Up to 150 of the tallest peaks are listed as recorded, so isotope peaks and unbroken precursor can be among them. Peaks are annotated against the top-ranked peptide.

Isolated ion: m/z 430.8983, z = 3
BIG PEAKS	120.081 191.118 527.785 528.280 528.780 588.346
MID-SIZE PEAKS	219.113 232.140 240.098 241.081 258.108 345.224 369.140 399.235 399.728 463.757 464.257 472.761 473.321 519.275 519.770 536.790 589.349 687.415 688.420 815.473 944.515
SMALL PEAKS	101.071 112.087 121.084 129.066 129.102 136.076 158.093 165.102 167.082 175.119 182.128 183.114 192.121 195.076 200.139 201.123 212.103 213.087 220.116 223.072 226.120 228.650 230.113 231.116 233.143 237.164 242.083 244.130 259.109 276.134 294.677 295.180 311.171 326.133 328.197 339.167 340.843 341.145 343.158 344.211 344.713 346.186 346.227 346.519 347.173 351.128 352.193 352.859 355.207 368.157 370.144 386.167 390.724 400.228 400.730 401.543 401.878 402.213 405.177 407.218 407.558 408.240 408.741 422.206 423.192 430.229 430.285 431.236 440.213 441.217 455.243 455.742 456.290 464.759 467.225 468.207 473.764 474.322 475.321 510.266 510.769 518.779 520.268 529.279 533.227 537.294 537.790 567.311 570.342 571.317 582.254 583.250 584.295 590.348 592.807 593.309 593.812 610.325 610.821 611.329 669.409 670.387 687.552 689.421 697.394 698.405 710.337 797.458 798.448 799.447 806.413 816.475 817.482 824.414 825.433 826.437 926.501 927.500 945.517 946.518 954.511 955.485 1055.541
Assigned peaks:
mz,ion
175.119,y(1)
232.140,y(2)
345.224,y(3)
473.321,y(4)
237.164,y(4)(2+)
588.346,y(5)
294.677,y(5)(2+)
687.415,y(6)
344.211,y(6)(2+)
815.473,y(7)
408.240,y(7)(2+)
944.515,y(8)
472.761,y(8)(2+)
536.790,y(9)(2+)
610.325,y(10)(2+)
407.218,y(10)(3+)
219.113,b(2)
347.173,b(3)
158.093,y(1)-17
328.197,y(3)-17
456.290,y(4)-17
228.650,y(4)-17(2+)
571.317,y(5)-17
669.409,y(6)-18
670.387,y(6)-17
797.458,y(7)-18
798.448,y(7)-17
399.235,y(7)-18(2+)
399.728,y(7)-17(2+)
926.501,y(8)-18
463.757,y(8)-18(2+)
1055.541,y(9)-17
527.785,y(9)-18(2+)
528.280,y(9)-17(2+)
191.118,a(2)
230.113,int(QE-28)
240.098,int(QE-18)
244.130,int(DK)
258.108,int(QE)
276.134,int(FQ)
343.158,int(QVD)
368.157,int(QEQ-18)
386.167,int(QEQ)
405.177,int(FQE)
101.071,Imm-Q
112.087,Imm-R-17
120.081,Imm-F
121.084,Imm-F iso1
192.121,a(2) iso1
220.116,b(2) iso1
231.116,int(QE-28) iso1
233.143,y(2) iso1
295.180,y(5)(2+) iso1
344.713,y(6)(2+) iso1
346.227,y(3) iso1
400.228,y(7)-17(2+) iso1
400.730,y(7)-17(2+) iso2
408.741,y(7)(2+) iso1
464.257,y(8)-18(2+) iso1
464.759,y(8)-18(2+) iso2
474.322,y(4) iso1
475.321,y(4) iso2
528.780,y(9)-17(2+) iso1
529.279,y(9)-17(2+) iso2
537.294,y(9)(2+) iso1
537.790,y(9)(2+) iso2
589.349,y(5) iso1
590.348,y(5) iso2
610.821,y(10)(2+) iso1
611.329,y(10)(2+) iso2
688.420,y(6) iso1
689.421,y(6) iso2
799.447,y(7)-17 iso1
816.475,y(7) iso1
817.482,y(7) iso2
927.500,y(8)-18 iso1
945.517,y(8) iso1
946.518,y(8) iso2
Best candidate: AFQEQVDKLGR
Conf.: 0.99
Molecular formula: C56H91N17O18
Intensity explained: 81%
Bonds covered: 10 of 10
Measured neutral mass: 1289.673 Da

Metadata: Sample details: run type: standard. Ion dissociation was performed by HCD. Origin: chemical peptide synthesis.